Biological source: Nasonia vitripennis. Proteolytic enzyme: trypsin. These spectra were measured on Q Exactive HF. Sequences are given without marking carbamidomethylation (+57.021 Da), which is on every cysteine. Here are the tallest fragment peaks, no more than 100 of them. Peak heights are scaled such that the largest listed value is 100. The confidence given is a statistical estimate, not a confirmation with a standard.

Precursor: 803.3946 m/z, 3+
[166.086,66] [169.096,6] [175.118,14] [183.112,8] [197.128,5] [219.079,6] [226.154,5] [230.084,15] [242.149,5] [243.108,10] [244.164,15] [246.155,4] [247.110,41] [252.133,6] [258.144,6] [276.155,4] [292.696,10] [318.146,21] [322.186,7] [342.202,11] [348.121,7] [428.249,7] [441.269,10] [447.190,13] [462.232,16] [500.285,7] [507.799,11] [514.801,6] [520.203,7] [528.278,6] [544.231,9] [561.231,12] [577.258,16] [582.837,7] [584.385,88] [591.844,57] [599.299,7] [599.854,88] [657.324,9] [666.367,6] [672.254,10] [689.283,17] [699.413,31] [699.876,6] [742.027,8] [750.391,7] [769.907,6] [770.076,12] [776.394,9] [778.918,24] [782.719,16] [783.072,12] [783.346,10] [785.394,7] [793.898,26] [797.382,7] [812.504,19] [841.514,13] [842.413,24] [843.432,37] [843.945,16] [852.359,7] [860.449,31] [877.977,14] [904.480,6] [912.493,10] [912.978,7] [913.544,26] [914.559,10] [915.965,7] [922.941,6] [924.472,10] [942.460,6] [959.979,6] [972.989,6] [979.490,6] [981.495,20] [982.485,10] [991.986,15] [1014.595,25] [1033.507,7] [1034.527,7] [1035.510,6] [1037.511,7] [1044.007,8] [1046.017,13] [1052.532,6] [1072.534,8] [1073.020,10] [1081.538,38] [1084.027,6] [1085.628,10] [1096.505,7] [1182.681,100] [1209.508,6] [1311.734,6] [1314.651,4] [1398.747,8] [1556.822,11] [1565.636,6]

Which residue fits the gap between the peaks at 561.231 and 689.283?
Observed difference: 128.052. Matching residue: glutamine (Q). Residue mass: 128.059.

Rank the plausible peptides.
VM[Oxidation]AENQYGTSEPATTIDPIKAR [firm]

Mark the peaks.
y1 (175.12) | y2 (246.16) | y5 (584.39) | y5 2+ (292.70) | y6 (699.41) | y7 (812.50) | y8 (913.54) | y9 (1014.60) | y9 2+ (507.80) | y10 (1085.63) | y11 (1182.68) | y11 2+ (591.84) | y12 (1311.73) | y13 (1398.75) | y13 2+ (699.88) | y15 (1556.82) | y15 2+ (778.92) | y16 2+ (860.45) | y17 2+ (924.47) | y18 2+ (981.50) | y19 2+ (1046.02) | y20 2+ (1081.54) | b2 (247.11) | b3 (318.15) | b4 (447.19) | b5 (561.23) | b6 (689.28) | b7 (852.36) | y11-H2O 2+ (582.84) | y15-H2O 2+ (769.91) | y17-NH3 2+ (915.97) | y18-NH3 2+ (972.99) | y19-NH3 2+ (1037.51) | y20-H2O 2+ (1072.53) | b2-CH4SO (183.11) | b20-H2O 2+ (1073.02) | precursor-H2O 3+ (797.38) | PA internal (169.10) | M[Oxidation]A internal (219.08) | NQ internal (243.11) | M[Oxidation]AE internal (348.12) | PATTID internal (599.30)

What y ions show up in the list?
y1, y2, y5, y6, y7, y8, y9, y10, y11, y12, y13, y15, y16, y17, y18, y19 and y20.

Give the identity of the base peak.
For m/z 1182.681, the assignment is y11: the last 11 residues (PATTIDPIKAR), charge 1+.